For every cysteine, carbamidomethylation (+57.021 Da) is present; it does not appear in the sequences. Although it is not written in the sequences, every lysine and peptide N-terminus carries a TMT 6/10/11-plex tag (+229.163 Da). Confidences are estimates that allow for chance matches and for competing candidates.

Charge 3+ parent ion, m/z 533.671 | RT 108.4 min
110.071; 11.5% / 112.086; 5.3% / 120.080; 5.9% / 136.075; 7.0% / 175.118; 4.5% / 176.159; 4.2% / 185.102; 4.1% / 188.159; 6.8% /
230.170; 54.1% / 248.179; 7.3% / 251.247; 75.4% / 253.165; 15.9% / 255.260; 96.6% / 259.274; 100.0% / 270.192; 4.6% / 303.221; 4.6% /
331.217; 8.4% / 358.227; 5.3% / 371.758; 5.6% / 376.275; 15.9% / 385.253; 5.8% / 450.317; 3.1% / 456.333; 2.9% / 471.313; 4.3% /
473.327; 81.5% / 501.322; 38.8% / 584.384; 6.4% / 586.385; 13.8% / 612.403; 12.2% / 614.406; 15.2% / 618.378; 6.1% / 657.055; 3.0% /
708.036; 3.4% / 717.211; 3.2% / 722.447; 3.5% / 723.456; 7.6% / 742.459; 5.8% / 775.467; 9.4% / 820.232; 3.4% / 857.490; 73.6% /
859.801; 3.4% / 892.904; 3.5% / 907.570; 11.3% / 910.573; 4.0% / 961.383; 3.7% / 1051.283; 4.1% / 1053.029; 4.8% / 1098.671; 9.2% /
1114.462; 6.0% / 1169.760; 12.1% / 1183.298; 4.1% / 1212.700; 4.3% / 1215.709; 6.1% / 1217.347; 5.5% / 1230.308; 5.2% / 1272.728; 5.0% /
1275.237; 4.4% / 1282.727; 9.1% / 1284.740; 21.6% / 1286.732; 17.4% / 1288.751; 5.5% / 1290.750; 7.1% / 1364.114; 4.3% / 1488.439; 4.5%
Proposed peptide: TGILQDIRPK (firm)
PTMs: only the fixed ones | Formula: C66[13C]8H129N17[15N]2O19 | Monoisotopic mass: 1597.9921 Da | Explained intensity: 36% | Bond coverage: 7 of 9 | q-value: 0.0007 | From protein: Uncharacterized protein (MGAL_10B091031, A0A8B6BW23) | Location: 171-180
Peak annotations: 112.086 is R-NH3 immonium, 230.170 is tag ion, 303.221 is a1, 331.217 is b1, 371.758 is y4++, 376.275 is y1, 473.327 is y2, 501.322 is b3, 612.403 is y3-NH3, 614.406 is b4, 742.459 is b5, 857.490 is b6, 1098.671 is y7

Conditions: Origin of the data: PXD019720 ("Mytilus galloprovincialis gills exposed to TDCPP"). The sample was obtained from Mytilus galloprovincialis. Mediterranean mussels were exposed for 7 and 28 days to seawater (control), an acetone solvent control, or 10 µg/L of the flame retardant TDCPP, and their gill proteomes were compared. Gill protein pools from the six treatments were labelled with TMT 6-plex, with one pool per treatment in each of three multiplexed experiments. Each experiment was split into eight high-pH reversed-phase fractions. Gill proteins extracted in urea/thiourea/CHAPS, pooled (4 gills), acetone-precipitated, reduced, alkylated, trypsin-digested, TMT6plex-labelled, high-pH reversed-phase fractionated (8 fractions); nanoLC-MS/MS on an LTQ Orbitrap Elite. Protease for the digest: trypsin. The peptides were measured on LTQ Orbitrap Elite.